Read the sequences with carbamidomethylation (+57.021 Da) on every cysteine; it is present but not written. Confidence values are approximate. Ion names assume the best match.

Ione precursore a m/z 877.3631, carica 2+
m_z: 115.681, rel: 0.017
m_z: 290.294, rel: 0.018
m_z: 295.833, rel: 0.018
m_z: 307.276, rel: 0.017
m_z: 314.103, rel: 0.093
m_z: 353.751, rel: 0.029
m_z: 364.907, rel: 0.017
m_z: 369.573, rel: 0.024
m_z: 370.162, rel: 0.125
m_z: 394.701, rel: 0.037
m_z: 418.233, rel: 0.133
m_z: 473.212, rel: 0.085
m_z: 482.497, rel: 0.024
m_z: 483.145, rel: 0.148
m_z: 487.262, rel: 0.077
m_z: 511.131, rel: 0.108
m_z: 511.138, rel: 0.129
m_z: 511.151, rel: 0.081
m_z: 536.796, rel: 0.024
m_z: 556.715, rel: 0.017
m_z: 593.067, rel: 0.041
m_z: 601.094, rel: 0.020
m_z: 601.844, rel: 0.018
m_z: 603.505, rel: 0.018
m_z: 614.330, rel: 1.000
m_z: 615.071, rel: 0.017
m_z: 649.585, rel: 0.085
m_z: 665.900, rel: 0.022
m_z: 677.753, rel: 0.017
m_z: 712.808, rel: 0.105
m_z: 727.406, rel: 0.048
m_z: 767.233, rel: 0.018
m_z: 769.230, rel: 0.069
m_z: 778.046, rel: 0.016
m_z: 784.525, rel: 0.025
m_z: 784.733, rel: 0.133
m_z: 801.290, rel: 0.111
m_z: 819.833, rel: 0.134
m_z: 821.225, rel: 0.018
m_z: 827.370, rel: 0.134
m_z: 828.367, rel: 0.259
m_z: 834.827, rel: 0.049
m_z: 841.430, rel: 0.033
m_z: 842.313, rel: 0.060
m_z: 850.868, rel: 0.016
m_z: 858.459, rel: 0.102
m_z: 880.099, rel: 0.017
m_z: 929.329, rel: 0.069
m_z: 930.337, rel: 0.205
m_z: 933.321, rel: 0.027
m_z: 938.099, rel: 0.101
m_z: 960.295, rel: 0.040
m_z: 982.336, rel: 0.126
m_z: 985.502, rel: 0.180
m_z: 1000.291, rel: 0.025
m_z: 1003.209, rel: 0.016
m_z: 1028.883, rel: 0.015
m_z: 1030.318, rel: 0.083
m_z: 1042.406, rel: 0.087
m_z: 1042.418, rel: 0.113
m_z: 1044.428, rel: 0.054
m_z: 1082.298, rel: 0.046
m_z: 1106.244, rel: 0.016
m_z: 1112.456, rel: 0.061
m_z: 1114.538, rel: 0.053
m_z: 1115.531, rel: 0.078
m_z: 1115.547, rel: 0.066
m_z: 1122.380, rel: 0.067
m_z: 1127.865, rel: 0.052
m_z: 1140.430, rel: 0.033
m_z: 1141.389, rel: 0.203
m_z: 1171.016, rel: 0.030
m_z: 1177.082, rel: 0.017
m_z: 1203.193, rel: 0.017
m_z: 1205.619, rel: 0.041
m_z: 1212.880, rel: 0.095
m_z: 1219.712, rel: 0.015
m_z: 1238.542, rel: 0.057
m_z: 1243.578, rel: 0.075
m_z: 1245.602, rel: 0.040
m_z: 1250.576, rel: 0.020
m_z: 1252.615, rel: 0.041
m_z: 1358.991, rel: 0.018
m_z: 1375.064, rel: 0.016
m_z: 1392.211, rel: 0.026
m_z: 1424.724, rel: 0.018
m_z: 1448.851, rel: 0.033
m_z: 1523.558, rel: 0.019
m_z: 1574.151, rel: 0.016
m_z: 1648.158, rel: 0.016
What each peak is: y5 (614.330) | precursor-H3PO4^2 (828.367) | y8 (985.502) | a4 (483.145) | y13^2 (819.833) | b4 (511.138) | b9-H3PO4 (1042.418) | b3-H3PO4 (314.103) | y10 (1243.578) | b6 (769.230) | b8-H3PO4 (929.329) | b9-H2O (1122.380) | y9 M+1 (1115.547) | b11-H3PO4 (1238.542) | y9 (1114.538) | y6 (727.406)
Sequence: DT[+79.9663]DVEEEELPVENR (almost certain, 99%)
PTMs: phosphorylation on T2; Elemental formula: C68H109N18O34P; Calculated mass: 1752.7091 Da; Explained intensity: 41%; Backbone bonds with an ion: 6 of 13; Protein match: Mediator of DNA damage checkpoint protein 1 (MDC1, Q14676); Position in protein: 454-467; Protein's organism: Homo sapiens; Observed mass: 1752.712 Da; Order not fixed by the main ion series: T2-V4, P10-R14

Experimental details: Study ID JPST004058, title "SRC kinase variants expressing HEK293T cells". Source species: Homo sapiens. Sample details: strain: HEK293T; material: cell lysate; extract: TiO2 phosphopeptide enrichment. Digestion: trypsin.